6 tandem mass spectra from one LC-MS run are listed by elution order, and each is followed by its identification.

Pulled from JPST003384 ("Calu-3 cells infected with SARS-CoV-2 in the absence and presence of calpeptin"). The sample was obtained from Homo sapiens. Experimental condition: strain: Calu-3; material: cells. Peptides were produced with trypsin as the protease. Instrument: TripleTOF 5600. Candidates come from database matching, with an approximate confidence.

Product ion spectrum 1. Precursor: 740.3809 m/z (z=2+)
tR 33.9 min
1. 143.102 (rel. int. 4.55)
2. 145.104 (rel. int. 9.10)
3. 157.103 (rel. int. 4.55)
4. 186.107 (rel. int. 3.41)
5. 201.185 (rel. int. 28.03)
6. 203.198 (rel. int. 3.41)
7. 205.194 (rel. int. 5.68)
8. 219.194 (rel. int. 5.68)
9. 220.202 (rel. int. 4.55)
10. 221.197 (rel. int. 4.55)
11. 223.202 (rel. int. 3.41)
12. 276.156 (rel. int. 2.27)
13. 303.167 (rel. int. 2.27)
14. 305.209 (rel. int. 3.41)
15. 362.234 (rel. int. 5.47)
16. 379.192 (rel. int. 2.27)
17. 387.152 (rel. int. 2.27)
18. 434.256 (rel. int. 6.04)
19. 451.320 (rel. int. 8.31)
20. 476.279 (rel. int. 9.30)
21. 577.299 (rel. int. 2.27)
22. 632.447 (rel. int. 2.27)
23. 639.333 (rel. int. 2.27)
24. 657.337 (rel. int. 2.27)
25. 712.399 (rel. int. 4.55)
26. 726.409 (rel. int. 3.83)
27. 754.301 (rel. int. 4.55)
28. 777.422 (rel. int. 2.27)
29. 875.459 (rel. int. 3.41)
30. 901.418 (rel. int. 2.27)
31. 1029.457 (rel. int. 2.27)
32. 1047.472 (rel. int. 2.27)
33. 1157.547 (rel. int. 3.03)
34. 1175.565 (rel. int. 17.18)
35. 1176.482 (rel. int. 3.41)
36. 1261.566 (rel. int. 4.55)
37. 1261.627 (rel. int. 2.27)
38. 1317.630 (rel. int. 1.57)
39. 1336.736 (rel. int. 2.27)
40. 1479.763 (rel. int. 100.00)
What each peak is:
451.320	y1
875.459	y4
362.234	b1
476.279	b2
1029.457	b6
1479.763	parent
Possible peptides:
* [+304.2054]-GNEC[+45.9877]FQK[+304.2054] [fairly high]
Bonds covered: 4 of 6

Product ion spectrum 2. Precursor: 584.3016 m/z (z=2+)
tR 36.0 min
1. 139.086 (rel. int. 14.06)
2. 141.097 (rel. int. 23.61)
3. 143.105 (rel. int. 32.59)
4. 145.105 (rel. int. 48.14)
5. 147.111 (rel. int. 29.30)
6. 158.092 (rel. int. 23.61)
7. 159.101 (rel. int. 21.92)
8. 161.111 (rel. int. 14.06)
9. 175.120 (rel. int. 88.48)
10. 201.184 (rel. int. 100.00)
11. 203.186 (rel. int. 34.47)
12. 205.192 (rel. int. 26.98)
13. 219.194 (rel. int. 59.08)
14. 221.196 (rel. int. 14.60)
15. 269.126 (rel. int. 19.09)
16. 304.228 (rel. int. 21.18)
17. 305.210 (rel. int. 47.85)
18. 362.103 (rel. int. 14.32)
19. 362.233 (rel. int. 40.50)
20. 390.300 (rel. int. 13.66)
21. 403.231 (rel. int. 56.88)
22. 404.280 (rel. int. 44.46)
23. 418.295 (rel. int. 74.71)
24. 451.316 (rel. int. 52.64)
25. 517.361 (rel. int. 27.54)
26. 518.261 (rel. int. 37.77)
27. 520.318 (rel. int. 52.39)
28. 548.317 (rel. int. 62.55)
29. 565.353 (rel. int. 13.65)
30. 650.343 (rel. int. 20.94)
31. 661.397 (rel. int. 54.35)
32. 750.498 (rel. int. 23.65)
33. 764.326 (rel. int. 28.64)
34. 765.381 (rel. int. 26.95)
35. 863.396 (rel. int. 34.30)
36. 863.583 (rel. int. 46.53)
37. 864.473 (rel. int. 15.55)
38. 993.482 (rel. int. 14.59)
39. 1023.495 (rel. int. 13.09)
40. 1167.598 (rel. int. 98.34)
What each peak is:
175.120	y1
403.231	y3
518.261	y4
764.326	y6
404.280	b1
650.343	b3
765.381	b4
993.482	b6
158.092	y1-NH3
1167.598	parent
362.103	internal MDD
Possible peptides:
* [+304.2054]-VMDDLDR [fairly high]
Bonds covered: 4 of 6

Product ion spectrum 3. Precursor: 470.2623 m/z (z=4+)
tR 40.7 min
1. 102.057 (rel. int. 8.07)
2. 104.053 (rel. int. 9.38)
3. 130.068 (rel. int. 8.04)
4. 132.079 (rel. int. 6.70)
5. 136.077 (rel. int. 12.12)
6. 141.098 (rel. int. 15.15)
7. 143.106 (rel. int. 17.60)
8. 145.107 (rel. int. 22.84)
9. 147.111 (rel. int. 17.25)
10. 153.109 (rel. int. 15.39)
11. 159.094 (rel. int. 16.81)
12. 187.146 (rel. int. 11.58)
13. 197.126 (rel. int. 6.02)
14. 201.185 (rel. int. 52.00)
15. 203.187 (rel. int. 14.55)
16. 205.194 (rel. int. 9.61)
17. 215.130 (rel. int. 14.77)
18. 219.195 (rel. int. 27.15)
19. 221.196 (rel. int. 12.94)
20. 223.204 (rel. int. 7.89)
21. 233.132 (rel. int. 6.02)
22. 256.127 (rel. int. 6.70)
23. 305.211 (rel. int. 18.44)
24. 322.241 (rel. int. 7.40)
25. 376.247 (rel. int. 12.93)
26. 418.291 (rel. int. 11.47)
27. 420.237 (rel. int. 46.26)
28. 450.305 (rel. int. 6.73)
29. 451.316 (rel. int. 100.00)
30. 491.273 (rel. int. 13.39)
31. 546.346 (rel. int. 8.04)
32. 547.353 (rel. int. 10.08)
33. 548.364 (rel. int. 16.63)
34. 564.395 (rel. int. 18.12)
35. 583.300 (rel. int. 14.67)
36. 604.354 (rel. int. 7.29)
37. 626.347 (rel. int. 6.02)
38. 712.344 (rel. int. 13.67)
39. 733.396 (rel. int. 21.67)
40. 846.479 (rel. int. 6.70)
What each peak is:
451.316	y1
564.395	y2
420.237	b1
583.300	b2
712.344	b3
136.077	immonium Y
305.211	whole tag
Possible peptides:
* [+304.2054]-DYETATLSEIK[+304.2054] [high]
Bonds covered: 5 of 10

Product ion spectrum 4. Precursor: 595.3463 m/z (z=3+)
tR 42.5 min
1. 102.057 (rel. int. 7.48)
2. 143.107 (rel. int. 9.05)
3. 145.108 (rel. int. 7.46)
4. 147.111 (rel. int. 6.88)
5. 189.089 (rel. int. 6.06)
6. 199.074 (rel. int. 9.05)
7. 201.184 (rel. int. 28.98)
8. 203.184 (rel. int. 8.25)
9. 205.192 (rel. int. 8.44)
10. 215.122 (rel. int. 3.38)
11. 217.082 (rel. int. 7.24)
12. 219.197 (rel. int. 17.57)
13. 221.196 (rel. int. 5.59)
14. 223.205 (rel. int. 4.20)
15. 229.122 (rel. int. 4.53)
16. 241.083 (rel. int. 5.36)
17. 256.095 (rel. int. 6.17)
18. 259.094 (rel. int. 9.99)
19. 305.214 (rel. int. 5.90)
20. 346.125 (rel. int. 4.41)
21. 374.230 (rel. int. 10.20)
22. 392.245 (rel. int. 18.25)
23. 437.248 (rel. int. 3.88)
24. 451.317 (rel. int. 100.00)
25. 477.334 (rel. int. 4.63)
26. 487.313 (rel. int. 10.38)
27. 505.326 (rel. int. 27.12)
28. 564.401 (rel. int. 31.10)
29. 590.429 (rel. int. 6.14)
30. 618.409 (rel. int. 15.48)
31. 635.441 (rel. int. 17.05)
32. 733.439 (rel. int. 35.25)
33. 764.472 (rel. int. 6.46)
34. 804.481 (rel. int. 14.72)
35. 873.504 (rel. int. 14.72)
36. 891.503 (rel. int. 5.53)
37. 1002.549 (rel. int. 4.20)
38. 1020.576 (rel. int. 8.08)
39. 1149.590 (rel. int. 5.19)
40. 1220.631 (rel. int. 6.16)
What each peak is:
451.317	y1
564.401	y2
635.441	y3
764.472	y4
392.245	b1
505.326	b2
618.409	b3
733.439	b4
804.481	b5
891.503	b6
1149.590	b8
1220.631	b9
374.230	y4-NH3++
487.313	b2-H2O
873.504	b6-H2O
1002.549	b7-H2O
477.334	a2
217.082	internal SE
346.125	internal SEE
305.214	whole tag
Possible peptides:
* [+304.2054]-SLLDASEEAIK[+304.2054] [high]
Bonds covered: 10 of 10

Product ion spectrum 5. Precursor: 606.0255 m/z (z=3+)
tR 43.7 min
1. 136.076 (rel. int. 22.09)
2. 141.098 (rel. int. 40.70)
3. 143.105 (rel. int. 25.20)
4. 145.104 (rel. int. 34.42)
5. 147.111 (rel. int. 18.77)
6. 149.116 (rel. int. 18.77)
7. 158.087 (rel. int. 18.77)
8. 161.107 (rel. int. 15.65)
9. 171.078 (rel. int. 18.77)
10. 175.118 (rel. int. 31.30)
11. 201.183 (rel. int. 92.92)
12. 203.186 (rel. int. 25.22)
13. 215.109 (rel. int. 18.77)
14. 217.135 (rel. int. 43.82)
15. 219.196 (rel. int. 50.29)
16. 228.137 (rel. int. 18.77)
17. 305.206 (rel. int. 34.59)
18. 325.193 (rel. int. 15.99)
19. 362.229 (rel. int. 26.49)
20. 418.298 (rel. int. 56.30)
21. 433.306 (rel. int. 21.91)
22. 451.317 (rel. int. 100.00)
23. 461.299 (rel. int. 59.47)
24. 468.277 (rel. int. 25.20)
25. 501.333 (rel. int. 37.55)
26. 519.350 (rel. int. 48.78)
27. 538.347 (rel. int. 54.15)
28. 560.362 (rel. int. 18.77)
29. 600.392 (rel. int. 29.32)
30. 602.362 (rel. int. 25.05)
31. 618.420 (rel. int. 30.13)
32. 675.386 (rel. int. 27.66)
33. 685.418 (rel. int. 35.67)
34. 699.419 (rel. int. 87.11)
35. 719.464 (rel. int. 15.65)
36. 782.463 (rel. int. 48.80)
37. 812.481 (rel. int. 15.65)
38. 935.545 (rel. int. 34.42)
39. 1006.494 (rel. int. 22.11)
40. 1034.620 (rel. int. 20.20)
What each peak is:
451.317	y1
538.347	y2
685.418	y3
782.463	y4
418.298	b1
519.350	b2
618.420	b3
719.464	b4
935.545	b6
1034.620	b7
433.306	y1-H2O
501.333	b2-H2O
600.392	b3-H2O
Possible peptides:
* [+304.2054]-ITVTSEVPFSK[+304.2054] [high]
Bonds covered: 9 of 10

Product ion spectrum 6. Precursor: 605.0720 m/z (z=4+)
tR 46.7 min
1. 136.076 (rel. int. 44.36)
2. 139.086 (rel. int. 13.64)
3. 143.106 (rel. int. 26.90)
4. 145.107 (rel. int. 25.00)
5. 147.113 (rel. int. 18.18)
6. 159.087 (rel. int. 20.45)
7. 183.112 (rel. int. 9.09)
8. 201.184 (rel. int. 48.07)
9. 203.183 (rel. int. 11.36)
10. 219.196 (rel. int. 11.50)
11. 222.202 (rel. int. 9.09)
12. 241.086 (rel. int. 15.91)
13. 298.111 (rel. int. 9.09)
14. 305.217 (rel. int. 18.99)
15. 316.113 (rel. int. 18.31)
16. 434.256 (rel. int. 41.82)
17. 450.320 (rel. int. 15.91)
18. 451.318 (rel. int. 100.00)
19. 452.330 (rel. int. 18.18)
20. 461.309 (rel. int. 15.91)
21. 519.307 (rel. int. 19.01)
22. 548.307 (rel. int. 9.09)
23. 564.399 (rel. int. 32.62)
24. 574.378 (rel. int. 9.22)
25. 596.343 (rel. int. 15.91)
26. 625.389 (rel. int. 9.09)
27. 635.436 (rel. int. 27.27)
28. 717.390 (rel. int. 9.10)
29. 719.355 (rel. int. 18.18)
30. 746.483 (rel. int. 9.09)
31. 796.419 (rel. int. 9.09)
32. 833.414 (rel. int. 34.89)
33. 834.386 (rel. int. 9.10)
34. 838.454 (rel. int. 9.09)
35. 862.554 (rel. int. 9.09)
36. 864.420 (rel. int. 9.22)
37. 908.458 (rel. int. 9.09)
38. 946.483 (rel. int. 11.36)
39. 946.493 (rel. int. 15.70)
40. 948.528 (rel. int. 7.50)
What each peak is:
451.318	y1
564.399	y2
635.436	y3
862.554	y5
434.256	b1
548.307	b3
719.355	b5
833.414	b6
946.493	b7
746.483	y4-NH3
316.113	internal GEE
136.076	immonium Y
Possible peptides:
* [+304.2054]-EGGGNNLYGEEMVQALK[+304.2054] [high]
Bonds covered: 9 of 16